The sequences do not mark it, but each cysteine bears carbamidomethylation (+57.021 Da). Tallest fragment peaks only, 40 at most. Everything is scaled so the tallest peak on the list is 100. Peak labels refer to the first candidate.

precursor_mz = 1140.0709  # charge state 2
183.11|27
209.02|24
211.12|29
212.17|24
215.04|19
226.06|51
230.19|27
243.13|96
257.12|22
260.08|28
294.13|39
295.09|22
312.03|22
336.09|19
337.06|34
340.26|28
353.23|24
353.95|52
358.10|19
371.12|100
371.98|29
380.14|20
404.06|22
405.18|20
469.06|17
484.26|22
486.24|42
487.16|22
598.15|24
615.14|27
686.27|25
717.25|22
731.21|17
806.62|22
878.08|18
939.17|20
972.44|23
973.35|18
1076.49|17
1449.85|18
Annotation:
ion	m/z
a2	215.04
b2-NH3	226.06
b2	243.13
y2	294.13
b3-H2O	353.23
b3-NH3	353.95
b3	371.12
b3 isotope	371.98
y3-H2O	404.06
b4	484.26
Sequence: NQQLPLTVSYVGQTAEGAQM[+15.9949]K, weak
Precursor neutral mass: 2278.127 Da

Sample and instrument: Sampled organism(s): Escherichia coli. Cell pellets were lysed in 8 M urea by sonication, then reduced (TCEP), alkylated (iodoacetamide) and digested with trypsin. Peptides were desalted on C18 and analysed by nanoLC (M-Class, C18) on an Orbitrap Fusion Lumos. Sample details: material: cells. The enzyme used for digestion was trypsin. MS instrument: Orbitrap Fusion Lumos. Fragments were measured at unit resolution, so match them within 0.5 m/z.